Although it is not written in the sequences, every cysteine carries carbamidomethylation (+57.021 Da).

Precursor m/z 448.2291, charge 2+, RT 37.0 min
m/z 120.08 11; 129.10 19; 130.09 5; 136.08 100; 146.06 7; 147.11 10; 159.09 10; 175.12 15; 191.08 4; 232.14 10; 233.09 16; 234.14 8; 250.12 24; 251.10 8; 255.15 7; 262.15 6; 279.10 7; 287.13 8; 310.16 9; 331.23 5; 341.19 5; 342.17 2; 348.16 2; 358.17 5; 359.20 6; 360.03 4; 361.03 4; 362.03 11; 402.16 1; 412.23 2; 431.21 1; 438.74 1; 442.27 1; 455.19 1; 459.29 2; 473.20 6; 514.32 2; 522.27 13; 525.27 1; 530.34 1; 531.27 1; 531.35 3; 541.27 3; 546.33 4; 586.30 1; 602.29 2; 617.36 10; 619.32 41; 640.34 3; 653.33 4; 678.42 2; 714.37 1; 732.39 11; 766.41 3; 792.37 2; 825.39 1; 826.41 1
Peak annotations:
m/z 147.11: y1 +K
m/z 331.23: y3 +AL
m/z 459.29: y4 +Q
m/z 546.33: y5 +S
m/z 617.36: y6 +A
m/z 732.39: y7 +D
m/z 279.10: b2 +YD
m/z 129.10: y1-H2O
m/z 130.09: y1-NH3
m/z 442.27: y4-NH3
m/z 714.37: y7-H2O
m/z 251.10: a2
m/z 287.13: internal ASQ
m/z 358.17: internal ASQA
m/z 402.16: internal DASQ
m/z 136.08: imm. Y
Candidate peptides:
1) YDASQALK 0.99
Modifications: none; Formula: C39H62N10O14; Monoisotopic mass: 894.4447 Da; Bonds covered: 6 of 7; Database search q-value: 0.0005

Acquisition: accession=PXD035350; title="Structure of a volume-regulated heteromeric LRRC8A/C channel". Organisms in this study: Homo sapiens and Mus musculus. The protein sample was treated with trypsin for digestion. Acquisition was done on Orbitrap Exploris 480.